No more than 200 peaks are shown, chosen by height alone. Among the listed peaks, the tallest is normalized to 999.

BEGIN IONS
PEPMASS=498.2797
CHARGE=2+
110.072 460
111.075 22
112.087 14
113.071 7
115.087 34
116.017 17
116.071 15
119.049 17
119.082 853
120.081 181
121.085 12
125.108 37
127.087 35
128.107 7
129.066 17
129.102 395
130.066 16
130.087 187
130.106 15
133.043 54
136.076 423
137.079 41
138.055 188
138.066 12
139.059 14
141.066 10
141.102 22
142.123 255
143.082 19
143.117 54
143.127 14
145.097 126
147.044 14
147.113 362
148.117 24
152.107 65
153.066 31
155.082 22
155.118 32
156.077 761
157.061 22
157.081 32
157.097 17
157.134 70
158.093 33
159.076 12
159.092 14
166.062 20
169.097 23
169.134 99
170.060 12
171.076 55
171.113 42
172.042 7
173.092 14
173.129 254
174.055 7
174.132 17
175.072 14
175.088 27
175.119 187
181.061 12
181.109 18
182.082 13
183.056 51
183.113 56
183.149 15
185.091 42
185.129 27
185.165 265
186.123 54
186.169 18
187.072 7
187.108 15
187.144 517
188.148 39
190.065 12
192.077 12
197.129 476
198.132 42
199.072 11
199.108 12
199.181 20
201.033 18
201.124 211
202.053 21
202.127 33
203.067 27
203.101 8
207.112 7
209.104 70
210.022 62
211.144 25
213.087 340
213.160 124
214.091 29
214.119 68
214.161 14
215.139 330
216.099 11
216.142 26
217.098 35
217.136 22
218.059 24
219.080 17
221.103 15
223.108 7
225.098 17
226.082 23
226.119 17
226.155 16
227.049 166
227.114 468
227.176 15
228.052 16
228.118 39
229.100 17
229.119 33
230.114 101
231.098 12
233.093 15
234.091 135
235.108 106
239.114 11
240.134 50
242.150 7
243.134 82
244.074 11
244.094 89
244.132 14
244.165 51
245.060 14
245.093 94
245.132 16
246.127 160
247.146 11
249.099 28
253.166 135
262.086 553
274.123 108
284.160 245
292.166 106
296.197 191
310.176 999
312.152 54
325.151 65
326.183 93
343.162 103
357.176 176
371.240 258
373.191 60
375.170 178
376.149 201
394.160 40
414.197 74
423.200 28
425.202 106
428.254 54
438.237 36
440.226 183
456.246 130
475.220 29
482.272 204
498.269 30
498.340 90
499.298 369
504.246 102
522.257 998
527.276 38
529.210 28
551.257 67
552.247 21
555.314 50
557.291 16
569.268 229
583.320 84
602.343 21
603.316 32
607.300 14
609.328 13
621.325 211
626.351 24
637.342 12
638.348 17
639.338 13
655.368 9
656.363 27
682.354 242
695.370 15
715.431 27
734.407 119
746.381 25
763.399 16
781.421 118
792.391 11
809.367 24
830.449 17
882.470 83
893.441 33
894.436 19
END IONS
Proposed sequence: ITVIENVAH
Posterior probability: 99%
Mods: none
Chemical formula: C44H74N12O14
Share of listed intensity explained: 27%
Backbone bonds with an ion: 8 of 8
Protein match: Dynein axonemal assembly factor 1 homolog (LOC118272041, A0A9R0EM61)
Cleavage: one end was not made by the enzyme
Ion assignments: {"156.08": "y1 +H", "227.11": "y2 +A", "326.18": "y3 +V", "440.23": "y4 +N", "569.27": "y5 +E", "682.35": "y6 +I", "781.42": "y7 +V", "882.47": "y8 +T", "215.14": "b2 +IT", "138.07": "y1-H2O", "209.10": "y2-H2O", "423.20": "y4-NH3", "551.26": "y5-H2O", "552.25": "y5-NH3", "197.13": "b2-H2O", "296.20": "b3-H2O", "187.14": "a2", "325.15": "internal ENV-H2O", "343.16": "internal ENV", "357.18": "internal IEN", "414.20": "internal ENVA", "456.25": "internal VIEN", "110.07": "immonium H", "111.08": "immonium H M+1", "157.08": "y1 M+1", "188.15": "a2 M+1", "198.13": "b2-H2O M+1", "216.14": "b2 M+1", "228.12": "y2 M+1"}

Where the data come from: The study covers Spodoptera frugiperda and Trichoplusia ni. Sample conditions: strain: Sf21; material: cells; extract: tryptic peptides, high pH reversed-phase prefractionated; method: MaxQuant Andromeda peak list, HCD FTMS. Proteins were digested with trypsin. Fragments with a clear isotope pattern were recalculated as singly charged ions.